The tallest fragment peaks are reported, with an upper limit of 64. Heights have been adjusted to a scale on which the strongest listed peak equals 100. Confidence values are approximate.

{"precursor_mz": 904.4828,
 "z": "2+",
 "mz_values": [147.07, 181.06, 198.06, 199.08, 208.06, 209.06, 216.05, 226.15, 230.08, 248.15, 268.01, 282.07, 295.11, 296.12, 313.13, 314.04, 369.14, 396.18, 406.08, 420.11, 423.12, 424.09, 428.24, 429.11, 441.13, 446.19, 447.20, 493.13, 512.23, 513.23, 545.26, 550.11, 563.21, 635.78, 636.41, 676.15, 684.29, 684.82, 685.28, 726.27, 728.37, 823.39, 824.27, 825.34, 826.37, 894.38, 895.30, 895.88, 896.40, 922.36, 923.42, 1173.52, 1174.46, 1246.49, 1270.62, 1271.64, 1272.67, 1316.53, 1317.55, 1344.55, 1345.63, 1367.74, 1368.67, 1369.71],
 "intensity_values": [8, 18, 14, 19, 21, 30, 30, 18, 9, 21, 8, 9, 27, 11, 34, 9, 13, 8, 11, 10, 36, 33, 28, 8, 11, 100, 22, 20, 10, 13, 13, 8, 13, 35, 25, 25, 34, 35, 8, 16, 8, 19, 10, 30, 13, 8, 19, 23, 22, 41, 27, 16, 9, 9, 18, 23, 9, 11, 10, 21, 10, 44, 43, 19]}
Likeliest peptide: QPSQPPPQE[+14.0157]IFVPTTK - medium, 80%; something else - very low, 20%
Ion assignments: 147.07: y1, 248.15: y2, 446.19: y4, 545.26: y5, 1173.52: y10, 1270.62: y11, 635.78: y11++, 1367.74: y12, 684.82: y12++, 226.15: b2, 313.13: b3, 441.13: b4, 428.24: y4-H2O, 208.06: b2-H2O, 209.06: b2-NH3, 295.11: b3-H2O, 423.12: b4-H2O, 198.06: a2, 429.11: y4-H2O M+1, 447.20: y4 M+1, 1174.46: y10 M+1, 1368.67: y12 M+1

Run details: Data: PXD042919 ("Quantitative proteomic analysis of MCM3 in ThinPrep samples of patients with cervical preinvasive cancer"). The analysed material came from Homo sapiens. Proteins were proteolysed with trypsin. MS2 resolution: low (0.5 m/z tolerance).